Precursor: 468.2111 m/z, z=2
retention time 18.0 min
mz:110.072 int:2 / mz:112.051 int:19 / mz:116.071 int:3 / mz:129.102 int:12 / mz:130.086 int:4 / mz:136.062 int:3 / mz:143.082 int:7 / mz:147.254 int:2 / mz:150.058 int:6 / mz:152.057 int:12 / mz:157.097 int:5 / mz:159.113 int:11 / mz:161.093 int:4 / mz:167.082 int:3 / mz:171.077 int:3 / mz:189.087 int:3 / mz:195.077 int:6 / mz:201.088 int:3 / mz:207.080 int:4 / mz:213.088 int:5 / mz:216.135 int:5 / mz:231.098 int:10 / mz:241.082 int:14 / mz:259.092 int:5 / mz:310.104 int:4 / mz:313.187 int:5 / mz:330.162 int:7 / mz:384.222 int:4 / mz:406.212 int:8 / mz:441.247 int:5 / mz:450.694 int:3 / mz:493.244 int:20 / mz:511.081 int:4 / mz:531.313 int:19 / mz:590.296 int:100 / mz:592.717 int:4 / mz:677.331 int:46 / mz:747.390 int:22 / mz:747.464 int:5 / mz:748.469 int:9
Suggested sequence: EESPSKAGM
Reliability: very strong, 99%
Chemical formula: C37H62N10O16S
Calculated monoisotopic mass: 934.4066 Da
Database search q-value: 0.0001
Observed mass: 934.408 Da
Order not fixed by the main ion series: K6-A7
What each peak is:
mz:110.072 int:2 ? / mz:112.051 int:19 ? / mz:116.071 int:3 ? / mz:129.102 int:12 ? / mz:130.086 int:4 ? / mz:136.062 int:3 ? / mz:143.082 int:7 ? / mz:147.254 int:2 ? / mz:150.058 int:6 y1 / mz:152.057 int:12 ? / mz:157.097 int:5 ? / mz:159.113 int:11 ? / mz:161.093 int:4 ? / mz:167.082 int:3 ? / mz:171.077 int:3 ? / mz:189.087 int:3 ? / mz:195.077 int:6 ? / mz:201.088 int:3 ? / mz:207.080 int:4 y2 / mz:213.088 int:5 ? / mz:216.135 int:5 internal-SK / mz:231.098 int:10 a2 / mz:241.082 int:14 b2-H2O / mz:259.092 int:5 b2 / mz:310.104 int:4 ? / mz:313.187 int:5 internal-PSK / mz:330.162 int:7 y7-H2O(2+) / mz:384.222 int:4 internal-PSKA / mz:406.212 int:8 y4 / mz:441.247 int:5 internal-PSKAG / mz:450.694 int:3 ? / mz:493.244 int:20 y5 / mz:511.081 int:4 ? / mz:531.313 int:19 ? / mz:590.296 int:100 y6 / mz:592.717 int:4 ? / mz:677.331 int:46 y7 / mz:747.390 int:22 ? / mz:747.464 int:5 ? / mz:748.469 int:9 ?

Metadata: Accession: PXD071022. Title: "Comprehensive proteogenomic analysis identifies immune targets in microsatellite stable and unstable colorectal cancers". The sample originates from Homo sapiens. No digest: the peptides were measured without adding a protease. MS/MS acquired on Orbitrap Ascend.